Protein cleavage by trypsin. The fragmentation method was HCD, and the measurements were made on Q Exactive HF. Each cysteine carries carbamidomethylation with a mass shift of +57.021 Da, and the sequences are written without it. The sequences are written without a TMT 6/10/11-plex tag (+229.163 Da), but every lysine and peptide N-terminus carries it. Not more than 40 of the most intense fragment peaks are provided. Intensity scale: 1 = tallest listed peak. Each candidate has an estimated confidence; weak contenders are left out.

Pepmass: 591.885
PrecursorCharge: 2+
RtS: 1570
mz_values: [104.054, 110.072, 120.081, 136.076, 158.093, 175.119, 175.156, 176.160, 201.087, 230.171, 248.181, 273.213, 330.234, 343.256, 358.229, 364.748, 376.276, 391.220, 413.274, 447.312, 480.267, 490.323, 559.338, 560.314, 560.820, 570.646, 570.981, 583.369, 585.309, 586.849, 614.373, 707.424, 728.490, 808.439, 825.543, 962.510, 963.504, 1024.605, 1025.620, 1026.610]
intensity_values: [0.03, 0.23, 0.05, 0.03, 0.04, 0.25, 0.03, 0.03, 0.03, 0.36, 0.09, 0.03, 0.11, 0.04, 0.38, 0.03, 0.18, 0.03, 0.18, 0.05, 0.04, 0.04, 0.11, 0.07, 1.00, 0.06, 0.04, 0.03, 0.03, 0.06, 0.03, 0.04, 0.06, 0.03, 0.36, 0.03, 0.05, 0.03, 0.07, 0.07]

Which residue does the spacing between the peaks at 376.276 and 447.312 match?
gap=71.036; residue=alanine (A); residue mass=71.037

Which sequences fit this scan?
QPPAIAK
Chance of being right: 0.98
Close rivals: none

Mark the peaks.
cleaved tag (230.171); a1 (330.234); b1 (358.229); y5++ (364.748); y1 (376.276); y6++ (413.274); y2 (447.312); p-NH3++ (583.369); y5 (728.490); y6 (825.543)

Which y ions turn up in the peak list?
y1, y2, y5 and y6.

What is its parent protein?
DOP1 leucine zipper like protein A (Dop1a, D4A0Y2), residues 1871 to 1877 (shared; other genes: 1).